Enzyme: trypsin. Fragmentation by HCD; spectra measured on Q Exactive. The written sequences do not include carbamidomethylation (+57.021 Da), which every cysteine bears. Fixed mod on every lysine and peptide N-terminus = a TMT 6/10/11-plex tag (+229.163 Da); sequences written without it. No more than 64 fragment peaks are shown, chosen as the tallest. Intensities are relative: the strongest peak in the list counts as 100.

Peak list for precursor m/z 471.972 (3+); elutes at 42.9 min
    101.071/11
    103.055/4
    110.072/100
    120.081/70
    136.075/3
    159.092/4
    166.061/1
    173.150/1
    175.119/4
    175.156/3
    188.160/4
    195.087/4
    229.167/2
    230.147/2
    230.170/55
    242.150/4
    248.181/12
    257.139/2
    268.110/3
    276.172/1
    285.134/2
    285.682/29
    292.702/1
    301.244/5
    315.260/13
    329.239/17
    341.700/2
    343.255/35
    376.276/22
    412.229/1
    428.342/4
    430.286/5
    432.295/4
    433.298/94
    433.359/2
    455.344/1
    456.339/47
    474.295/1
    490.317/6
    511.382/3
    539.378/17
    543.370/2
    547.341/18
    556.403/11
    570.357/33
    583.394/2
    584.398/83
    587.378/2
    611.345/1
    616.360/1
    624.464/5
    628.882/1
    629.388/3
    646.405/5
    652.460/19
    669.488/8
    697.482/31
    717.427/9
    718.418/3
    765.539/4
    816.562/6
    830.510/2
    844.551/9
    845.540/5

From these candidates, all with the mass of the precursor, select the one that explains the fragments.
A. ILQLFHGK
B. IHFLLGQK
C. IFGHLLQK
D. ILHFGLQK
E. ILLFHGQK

A fits best.

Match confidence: 0.99
Matched peaks:
  101.071 immonium Q
  110.072 immonium H
  120.081 immonium F
  195.087 int(HG)
  230.170 intact tag
  242.150 int(LQ)
  257.139 int(FH-CO)
  285.134 int(FH)
  285.682 y(3)^2
  315.260 a(1)
  343.255 b(1)
  376.276 y(1)
  428.342 a(2)
  433.298 y(2)
  456.339 b(2)
  556.403 a(3)
  570.357 y(3)
  584.398 b(3)
  669.488 a(4)
  697.482 b(4)
  717.427 y(4)
  830.510 y(5)
  844.551 b(5)